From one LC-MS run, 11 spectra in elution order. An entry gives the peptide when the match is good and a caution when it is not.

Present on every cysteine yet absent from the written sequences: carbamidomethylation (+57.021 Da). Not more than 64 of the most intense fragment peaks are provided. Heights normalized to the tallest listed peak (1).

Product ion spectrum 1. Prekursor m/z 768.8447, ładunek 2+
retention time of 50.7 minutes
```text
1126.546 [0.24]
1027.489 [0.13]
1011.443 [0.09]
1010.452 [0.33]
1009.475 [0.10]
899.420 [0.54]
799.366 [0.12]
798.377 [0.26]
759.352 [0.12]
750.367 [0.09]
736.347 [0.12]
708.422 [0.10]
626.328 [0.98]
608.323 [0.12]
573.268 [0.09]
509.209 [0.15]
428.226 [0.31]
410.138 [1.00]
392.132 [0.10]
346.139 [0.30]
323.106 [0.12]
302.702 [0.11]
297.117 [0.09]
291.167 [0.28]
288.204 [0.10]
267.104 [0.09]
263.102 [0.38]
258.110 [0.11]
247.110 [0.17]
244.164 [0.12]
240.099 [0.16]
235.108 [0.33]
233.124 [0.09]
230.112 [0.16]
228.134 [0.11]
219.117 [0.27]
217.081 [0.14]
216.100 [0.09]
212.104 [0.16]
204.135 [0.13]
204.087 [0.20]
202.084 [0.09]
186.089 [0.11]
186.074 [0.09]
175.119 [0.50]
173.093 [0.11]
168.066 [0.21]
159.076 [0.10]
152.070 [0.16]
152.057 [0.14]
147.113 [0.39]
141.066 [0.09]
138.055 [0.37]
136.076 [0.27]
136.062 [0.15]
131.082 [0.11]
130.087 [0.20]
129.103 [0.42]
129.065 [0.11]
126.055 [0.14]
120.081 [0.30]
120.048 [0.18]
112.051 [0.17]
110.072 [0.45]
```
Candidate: DFM(+15.99)VQTGDPTHSGK selected as M+1
Estimated probability: 0.99
Matched peaks: b3 410.138 | y6 626.328 | y9 899.420 | H immonium 110.072 | y1-H2O 129.103 | y1 147.113 | b2 263.102 | a2 235.108 | y10-NH3 1010.452 | y4 428.226 | b3-CH4SO 346.139 | F immonium 120.081 | y3 291.167 | int(M(+15.99)V-CO) 219.117 | y8 798.377 | y11 1126.546 | y1-NH3 130.087 | int(M(+15.99)V) 247.110 | int(QT-H2O) 212.104 | int(QT) 230.112 | b4 509.209 | y2 204.135 | y10 1027.489 | prec-CH4SO++ 736.347 | y6-H2O 608.323 | int(VQ) 228.134 | int(TG-CO) 131.082 | b3-H2O 392.132 | y10-H2O 1009.475 | int(TG) 159.076 | b5-CH4SO 573.268 | int(TG-H2O) 141.066

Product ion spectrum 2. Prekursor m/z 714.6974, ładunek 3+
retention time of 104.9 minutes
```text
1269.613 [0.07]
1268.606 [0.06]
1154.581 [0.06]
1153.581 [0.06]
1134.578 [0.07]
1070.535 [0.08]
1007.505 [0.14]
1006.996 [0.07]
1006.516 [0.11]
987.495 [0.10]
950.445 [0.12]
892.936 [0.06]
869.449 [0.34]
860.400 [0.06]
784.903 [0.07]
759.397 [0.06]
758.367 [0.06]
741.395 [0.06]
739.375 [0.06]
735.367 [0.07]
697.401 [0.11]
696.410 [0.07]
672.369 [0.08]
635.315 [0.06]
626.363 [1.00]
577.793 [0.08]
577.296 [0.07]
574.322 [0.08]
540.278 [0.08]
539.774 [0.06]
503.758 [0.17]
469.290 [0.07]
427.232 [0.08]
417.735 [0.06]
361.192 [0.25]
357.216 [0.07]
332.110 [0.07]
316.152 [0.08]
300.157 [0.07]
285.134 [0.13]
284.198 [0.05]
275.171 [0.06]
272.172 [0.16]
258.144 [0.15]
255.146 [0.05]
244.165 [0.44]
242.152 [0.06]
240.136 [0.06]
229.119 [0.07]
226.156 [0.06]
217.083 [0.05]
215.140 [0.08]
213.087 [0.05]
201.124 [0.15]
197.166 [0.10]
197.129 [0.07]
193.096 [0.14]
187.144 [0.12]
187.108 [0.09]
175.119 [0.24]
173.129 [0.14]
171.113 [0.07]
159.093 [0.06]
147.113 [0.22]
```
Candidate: KLDSEVSIDFHGADPSLGPR selected as M+2
Estimated probability: 0.99
Matched peaks: y6 626.363 | y9 869.449 | y1 175.119 | y10++ 503.758 | y2 272.172 | int(SLG) 258.144 | y10 1006.516 | b9 987.495 | b6 672.369 | int(LDS) 316.152 | y11++ M+1 577.793 | y12 M+1 1269.613 | b10 1134.578 | int(DSE) 332.110 | b3 357.216 | y11++ 577.296 | b7 759.397 | y7 741.395 | int(SLG-H2O) 240.136 | y11 M+1 1154.581 | y12 1268.606 | y11 1153.581 | y2-NH3 255.146

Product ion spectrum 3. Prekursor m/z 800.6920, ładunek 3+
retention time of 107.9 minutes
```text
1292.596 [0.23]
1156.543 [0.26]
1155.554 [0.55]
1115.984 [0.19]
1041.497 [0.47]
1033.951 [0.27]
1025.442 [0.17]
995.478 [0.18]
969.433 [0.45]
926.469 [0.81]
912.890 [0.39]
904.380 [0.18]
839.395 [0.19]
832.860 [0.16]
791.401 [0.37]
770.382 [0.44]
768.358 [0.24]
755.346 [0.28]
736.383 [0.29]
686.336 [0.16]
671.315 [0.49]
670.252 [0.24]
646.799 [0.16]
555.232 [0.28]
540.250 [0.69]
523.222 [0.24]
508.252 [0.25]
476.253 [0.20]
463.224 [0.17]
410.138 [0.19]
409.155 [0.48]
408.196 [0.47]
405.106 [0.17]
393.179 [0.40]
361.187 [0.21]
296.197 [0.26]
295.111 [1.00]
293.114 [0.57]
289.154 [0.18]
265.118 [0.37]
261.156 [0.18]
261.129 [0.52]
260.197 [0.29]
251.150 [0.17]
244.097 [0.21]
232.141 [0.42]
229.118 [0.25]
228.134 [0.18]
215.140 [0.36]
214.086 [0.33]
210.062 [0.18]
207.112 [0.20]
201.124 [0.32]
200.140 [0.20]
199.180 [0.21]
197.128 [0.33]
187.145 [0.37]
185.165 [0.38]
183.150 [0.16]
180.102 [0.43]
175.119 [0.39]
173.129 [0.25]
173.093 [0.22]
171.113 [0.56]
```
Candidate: VAYELCEDQHNN(+0.98)GVVYFEGR
Estimated probability: 0.98
Matched peaks: y8 926.469 | b2 171.113 | y10 1155.554 | y5 671.315 | y9 1041.497 | y16++ 969.433 | y6 770.382 | y2 232.141 | y15++ 912.890 | y1 175.119 | y17++ 1033.951 | y4 508.252 | y13++ 768.358 | y11 1292.596 | y3 361.187 | y15-NH3++ 904.380 | b4 463.224 | int(CED) 405.106 | y17-NH3++ 1025.442 | y11++ 646.799 | y14++ 832.860

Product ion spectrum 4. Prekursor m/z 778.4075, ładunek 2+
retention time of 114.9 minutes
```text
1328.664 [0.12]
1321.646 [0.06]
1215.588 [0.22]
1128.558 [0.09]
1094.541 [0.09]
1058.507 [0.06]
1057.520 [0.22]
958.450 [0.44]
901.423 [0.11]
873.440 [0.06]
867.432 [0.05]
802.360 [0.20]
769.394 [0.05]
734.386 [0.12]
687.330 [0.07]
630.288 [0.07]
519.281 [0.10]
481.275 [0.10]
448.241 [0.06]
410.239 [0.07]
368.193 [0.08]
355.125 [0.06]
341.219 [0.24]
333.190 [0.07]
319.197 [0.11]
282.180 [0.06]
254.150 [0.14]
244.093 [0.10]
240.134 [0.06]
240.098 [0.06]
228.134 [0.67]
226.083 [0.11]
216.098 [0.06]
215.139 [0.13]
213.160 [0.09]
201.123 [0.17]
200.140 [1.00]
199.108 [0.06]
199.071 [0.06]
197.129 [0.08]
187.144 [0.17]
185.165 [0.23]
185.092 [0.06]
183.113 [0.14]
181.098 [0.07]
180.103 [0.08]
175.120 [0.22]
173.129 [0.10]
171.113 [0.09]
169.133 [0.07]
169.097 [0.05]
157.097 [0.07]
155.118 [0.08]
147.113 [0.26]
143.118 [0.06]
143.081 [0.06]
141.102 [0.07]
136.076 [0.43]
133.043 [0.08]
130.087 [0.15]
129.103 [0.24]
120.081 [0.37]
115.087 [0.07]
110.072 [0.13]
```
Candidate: NILSAVGVDAD(-18.01)AETAK
Estimated probability: 0.80
Also possible: NILSAVGVD(-18.01)ADAETAK (0.05)
Positional isomers that this scan does not fully resolve.
Matched peaks (best match): a2 200.140 | b2 228.134 | y10 958.450 | y1 147.113 | y1-H2O 129.103 | b3 341.219 | y13 1215.588 | y11 1057.520 | y8 802.360 | y2-NH3 201.123 | y1-NH3 130.087 | y14 1328.664 | y3 319.197 | y9 901.423 | y5 519.281 | b5-H2O 481.275 | y12 1128.558 | int(AV) 171.113 | y7 687.330 | b4-H2O 410.239 | int(VG) 157.097 | int(AV-CO) 143.118 | int(AD(-18.01)A) 240.098 | y4 448.241 | int(DAD(-18.01)A) 355.125 | prec-H2O++ 769.394

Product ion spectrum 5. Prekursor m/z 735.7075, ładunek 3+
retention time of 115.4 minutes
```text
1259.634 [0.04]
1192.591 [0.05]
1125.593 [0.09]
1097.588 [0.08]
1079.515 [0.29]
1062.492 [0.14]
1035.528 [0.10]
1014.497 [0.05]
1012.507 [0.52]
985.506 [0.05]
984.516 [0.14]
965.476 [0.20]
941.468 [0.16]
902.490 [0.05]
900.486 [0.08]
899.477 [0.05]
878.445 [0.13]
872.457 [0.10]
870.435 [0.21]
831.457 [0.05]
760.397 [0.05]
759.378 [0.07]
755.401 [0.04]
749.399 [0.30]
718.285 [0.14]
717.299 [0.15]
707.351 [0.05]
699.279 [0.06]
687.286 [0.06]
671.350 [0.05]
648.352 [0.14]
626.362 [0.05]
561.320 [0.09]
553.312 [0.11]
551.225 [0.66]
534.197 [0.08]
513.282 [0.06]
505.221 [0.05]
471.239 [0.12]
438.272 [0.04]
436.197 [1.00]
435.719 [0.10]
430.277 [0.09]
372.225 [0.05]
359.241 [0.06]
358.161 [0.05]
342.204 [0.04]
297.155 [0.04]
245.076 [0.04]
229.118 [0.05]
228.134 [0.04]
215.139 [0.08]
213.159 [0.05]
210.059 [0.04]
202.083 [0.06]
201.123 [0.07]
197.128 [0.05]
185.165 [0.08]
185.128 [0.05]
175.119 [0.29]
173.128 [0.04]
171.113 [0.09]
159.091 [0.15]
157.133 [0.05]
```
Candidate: LRQDLEDAAINSETSMAALR selected as M+1
Estimated probability: 0.99
Matched peaks: b9 1012.507 | y7 749.399 | y10 1079.515 | y1 175.119 | b7 870.435 | y9 965.476 | b8 941.468 | y6 648.352 | a9 984.516 | y10-NH3 1062.492 | y8 878.445 | b8++ 471.239 | b7++ 435.719 | b10 1125.593 | y5 561.320 | y4 430.277 | int(DL-CO) 201.123 | b4 513.282 | int(NS) 202.083 | y3 359.241 | int(AI-CO) 157.133 | int(AI) 185.128 | y11 1192.591 | int(DL) 229.118 | b5 626.362 | int(DLE) 358.161 | int(ED) 245.076 | int(IN) 228.134 | b6 755.401

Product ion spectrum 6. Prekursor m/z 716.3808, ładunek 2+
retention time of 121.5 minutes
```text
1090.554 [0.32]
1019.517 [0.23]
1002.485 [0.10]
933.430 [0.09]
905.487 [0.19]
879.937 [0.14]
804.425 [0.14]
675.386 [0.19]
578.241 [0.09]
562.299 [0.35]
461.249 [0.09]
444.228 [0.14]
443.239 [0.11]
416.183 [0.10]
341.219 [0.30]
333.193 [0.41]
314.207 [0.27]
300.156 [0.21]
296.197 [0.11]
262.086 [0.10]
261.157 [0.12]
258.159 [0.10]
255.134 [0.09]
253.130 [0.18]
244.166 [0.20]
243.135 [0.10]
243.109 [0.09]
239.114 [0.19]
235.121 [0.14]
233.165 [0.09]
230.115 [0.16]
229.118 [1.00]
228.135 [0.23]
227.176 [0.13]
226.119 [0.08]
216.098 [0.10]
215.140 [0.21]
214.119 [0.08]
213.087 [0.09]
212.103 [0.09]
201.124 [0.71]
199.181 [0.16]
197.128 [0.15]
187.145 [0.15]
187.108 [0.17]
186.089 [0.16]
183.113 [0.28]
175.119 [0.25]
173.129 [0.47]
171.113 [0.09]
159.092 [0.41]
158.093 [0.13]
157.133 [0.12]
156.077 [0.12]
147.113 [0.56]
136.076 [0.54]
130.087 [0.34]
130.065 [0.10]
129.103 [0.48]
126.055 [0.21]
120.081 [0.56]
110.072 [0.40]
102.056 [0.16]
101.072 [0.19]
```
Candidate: LN(+0.98)LANTEITQWK
Estimated probability: 0.98
Matched peaks: b2 229.118 | a2 201.124 | y1 147.113 | y1-H2O 129.103 | y2 333.193 | W immonium 159.092 | y4 562.299 | y1-NH3 130.087 | y9 1090.554 | a3 314.207 | y8 1019.517 | int(N(+0.98)LA) 300.156 | Q immonium 101.072 | y5 675.386 | E immonium 102.056 | y3-NH3 444.228 | y6 804.425 | y3-H2O 443.239 | y8-NH3 1002.485 | y3 461.249

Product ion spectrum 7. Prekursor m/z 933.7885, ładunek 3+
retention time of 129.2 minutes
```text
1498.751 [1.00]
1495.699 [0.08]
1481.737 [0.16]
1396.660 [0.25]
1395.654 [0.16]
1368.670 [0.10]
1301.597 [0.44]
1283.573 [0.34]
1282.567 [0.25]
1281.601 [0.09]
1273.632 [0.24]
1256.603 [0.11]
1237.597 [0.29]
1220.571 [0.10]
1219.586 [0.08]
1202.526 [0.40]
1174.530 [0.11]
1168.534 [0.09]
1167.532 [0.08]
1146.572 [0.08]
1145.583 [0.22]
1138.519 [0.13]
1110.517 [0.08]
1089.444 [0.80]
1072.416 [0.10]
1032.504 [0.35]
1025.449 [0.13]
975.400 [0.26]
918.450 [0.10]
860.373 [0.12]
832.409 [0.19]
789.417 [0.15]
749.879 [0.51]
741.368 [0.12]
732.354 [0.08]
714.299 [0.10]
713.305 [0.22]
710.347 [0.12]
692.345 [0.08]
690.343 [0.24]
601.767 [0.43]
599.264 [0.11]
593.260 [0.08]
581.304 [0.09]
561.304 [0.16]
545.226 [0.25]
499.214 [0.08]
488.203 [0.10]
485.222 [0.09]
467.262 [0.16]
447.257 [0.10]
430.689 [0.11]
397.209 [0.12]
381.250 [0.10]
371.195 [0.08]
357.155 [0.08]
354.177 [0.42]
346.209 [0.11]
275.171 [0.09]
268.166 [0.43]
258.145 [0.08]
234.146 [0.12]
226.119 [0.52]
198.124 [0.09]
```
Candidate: HSM(+15.99)LNNFN(+0.98)NIVPQQLNEVENTAQK
Estimated probability: 0.95
Matched peaks: y13 1498.751 | b9 1089.444 | int(PQ) 226.119 | y13++ 749.879 | b11 1301.597 | b10++ 601.767 | int(PQQ) 354.177 | b10 1202.526 | y9 1032.504 | b11-CH4SO 1237.597 | b8 975.400 | b9++ 545.226 | y11 1273.632 | y6 690.343 | b6 713.305 | y10 1145.583 | y13-NH3 1481.737 | y5 561.304 | int(PQQL) 467.262 | y7 789.417 | b9-CH4SO 1025.449 | y13-NH3++ 741.368 | int(PQQLNE) 710.347 | b7 860.373 | y11-NH3 1256.603 | a10 1174.530 | b5 599.264 | b7++ 430.689 | y3 346.209 | y8 918.450 | y4 447.257 | b8++ 488.203 | b9-NH3 1072.416 | y2 275.171 | b20-NH3++ 1168.534 | int(PQ-CO) 198.124 | int(PQQLN) 581.304 | b4 485.222 | b6++ 357.155 | y2-NH3 258.145 | y12-H2O++ 692.345 | b10-NH3++ 593.260

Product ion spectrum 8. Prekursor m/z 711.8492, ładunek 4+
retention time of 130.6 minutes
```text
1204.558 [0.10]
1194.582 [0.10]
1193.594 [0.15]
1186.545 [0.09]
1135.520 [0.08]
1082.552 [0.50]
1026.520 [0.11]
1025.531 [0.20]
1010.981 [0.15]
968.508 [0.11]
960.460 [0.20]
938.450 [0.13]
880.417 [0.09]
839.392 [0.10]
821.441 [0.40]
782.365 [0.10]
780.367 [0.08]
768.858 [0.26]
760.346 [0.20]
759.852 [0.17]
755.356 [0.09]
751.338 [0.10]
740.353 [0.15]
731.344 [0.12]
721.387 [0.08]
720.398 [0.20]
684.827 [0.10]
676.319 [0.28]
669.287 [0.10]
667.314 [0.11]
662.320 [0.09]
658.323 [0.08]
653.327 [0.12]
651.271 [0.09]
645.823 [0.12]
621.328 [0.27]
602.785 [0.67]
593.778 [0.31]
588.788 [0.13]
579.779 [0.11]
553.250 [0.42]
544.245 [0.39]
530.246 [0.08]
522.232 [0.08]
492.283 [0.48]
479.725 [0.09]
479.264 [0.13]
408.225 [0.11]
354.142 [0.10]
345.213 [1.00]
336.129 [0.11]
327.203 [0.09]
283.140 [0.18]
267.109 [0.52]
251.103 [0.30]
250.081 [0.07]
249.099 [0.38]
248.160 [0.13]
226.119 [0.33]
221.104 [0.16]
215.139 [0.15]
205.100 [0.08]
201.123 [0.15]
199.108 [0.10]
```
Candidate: EHSSVEIHGEVFQGPQGGFTVEFPTK selected as M+1
Estimated probability: 0.99
Matched peaks: y3 345.213 | b11++ 602.785 | b2 267.109 | y10 1082.552 | y4 492.283 | b10++ 553.250 | y7 821.441 | b10-H2O++ 544.245 | b2-H2O 249.099 | int(PQ) 226.119 | b11-H2O++ 593.778 | b12++ 676.319 | y5 621.328 | b14++ 768.858 | y6 720.398 | y9 1025.531 | b14-NH3++ 760.346 | int(QGP) 283.140 | b14-H2O++ 759.852 | int(TV) 201.123 | b13++ 740.353 | y11-NH3 1193.594 | y2 248.160 | int(VEIH) 479.264 | y12-NH3++ 645.823 | b13-H2O++ 731.344 | b12-H2O++ 667.314 | y8 968.508 | b3-H2O 336.129 | b11 1204.558 | int(PT) 199.108 | b3 354.142 | b6 669.287 | b7 782.365 | y3-H2O 327.203 | b11-H2O 1186.545 | b6-H2O 651.271 | b9-H2O++ 479.725 | b5-H2O 522.232

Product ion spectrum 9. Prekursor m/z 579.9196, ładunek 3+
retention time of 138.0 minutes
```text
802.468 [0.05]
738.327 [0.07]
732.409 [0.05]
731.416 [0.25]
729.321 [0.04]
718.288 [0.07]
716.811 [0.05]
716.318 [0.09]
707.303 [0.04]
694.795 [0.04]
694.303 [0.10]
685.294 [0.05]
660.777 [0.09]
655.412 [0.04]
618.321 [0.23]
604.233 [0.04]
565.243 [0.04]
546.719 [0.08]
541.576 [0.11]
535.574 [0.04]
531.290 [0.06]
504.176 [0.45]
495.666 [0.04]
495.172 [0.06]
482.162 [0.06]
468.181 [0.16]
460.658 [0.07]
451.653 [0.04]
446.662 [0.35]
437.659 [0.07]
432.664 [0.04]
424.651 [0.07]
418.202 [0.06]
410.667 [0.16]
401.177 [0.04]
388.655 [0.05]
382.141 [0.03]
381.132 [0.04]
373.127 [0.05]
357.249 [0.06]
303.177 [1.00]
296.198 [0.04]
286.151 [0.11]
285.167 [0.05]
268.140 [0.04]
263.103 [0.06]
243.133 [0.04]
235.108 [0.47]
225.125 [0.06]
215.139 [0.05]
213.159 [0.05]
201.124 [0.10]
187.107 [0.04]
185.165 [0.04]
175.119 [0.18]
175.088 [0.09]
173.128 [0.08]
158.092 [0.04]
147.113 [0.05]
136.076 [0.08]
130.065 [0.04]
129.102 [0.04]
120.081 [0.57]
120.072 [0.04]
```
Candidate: DFGTNAFTDISLDQR + a calcium ion in place of two protons (+37.947 Da) (site open)
Estimated probability: 0.90
Matched peaks: y2 303.177 | F immonium 120.081 | a2 235.108 | y5 618.321 | y1 175.119 | y14+++ 541.576 | y2-NH3 286.151 | int(IS) 201.124 | int(IS-CO) 173.128 | y13++ 738.327 | b2 263.103 | y3 418.202 | y4 531.290 | y2-H2O 285.167 | y3-NH3 401.177 | y1-NH3 158.092 | y13-H2O++ 729.321

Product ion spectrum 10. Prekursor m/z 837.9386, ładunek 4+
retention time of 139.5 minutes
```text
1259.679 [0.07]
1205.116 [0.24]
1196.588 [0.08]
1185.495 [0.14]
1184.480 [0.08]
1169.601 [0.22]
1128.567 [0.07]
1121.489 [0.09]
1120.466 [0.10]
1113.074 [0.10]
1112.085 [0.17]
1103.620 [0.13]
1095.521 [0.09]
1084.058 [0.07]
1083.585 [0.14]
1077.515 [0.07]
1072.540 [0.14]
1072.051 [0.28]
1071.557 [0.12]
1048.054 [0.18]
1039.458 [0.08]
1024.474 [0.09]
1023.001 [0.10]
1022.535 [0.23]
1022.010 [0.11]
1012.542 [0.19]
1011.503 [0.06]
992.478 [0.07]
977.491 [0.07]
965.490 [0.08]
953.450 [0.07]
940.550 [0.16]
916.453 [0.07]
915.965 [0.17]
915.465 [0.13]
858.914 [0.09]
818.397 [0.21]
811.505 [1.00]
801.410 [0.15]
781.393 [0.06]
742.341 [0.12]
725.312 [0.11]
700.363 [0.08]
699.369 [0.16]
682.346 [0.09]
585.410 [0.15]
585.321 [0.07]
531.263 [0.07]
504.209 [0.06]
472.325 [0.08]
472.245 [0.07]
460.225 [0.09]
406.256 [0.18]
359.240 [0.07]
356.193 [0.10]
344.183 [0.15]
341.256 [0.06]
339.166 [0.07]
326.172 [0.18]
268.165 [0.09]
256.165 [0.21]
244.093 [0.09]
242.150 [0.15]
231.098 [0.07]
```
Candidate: ITEIQNLQAN(+0.98)GAAAQRPEQPNYEPELLALR
Estimated probability: 0.40
Matched peaks: y7 811.505 | b22++ 1205.116 | y21++ 1169.601 | y17++ 1012.542 | y7++ 406.256 | y18++ 1048.054 | b3-H2O 326.172 | y20++ 1112.085 | y8 940.550 | b6 699.369 | int(IQ) 242.150 | b3 344.183 | y5 585.410 | y19++ 1083.585 | y9 1103.620 | int(IQN) 356.193 | b6-NH3 682.346 | int(AN(+0.98)G) 244.093 | b22-NH3++ 1196.588 | y4 472.325 | y3 359.240 | b5 585.321 | int(TE) 231.098 | int(TEIQ) 472.245 | int(PNYE) 504.209

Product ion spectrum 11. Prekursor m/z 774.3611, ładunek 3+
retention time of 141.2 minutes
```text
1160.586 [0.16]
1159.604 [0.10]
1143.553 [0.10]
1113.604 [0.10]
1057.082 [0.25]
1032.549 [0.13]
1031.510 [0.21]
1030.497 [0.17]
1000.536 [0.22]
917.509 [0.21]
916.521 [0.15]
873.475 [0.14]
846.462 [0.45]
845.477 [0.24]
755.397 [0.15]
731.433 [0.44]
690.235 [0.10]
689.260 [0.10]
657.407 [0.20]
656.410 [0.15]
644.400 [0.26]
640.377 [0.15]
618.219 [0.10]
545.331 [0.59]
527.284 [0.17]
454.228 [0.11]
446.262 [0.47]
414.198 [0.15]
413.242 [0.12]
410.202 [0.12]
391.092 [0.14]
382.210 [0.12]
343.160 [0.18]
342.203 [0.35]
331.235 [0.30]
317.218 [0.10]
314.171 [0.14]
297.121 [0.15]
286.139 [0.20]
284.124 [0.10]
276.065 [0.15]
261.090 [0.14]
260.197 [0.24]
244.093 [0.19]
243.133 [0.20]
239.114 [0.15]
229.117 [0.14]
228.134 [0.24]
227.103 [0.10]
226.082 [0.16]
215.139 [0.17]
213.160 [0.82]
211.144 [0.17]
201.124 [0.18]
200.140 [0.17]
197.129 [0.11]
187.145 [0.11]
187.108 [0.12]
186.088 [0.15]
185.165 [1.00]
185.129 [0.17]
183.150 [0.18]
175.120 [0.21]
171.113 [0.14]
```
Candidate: VLEAGGLDCDMENAN(+0.98)SVVDALK
Estimated probability: 0.75
Also possible: VLEAGGLDCDMEN(+0.98)ANSVVDALK (0.20)
Positional isomers that this scan does not fully resolve.
Matched peaks (best match): a2 185.165 | b2 213.160 | y5 545.331 | y4 446.262 | y8 846.462 | y7 731.433 | b3 342.203 | y3 331.235 | y6 644.400 | y2 260.197 | int(GGL) 228.134 | y9 917.509 | int(LE) 243.133 | int(GLD) 286.139 | int(EN) 244.093 | int(LD-CO) 201.124 | int(GGLD) 343.160 | int(AL) 185.129 | b6 527.284 | int(LE-CO) 215.139 | int(EN-H2O) 226.082 | y11 1160.586 | b7 640.377 | b8 755.397 | int(NA) 186.088 | int(DC) 276.065 | int(ME) 261.090 | int(LEA) 314.171 | int(GL) 171.113 | int(DCD) 391.092 | int(LD) 229.117 | b4 413.242 | int(SV) 187.108 | y11-NH3 1143.553

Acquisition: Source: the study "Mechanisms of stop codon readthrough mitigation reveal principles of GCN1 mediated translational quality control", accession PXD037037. Species in the dataset: Caenorhabditis elegans and Homo sapiens. Cleaved with trypsin. Mass spectrometer Q Exactive HF, fragmentation HCD.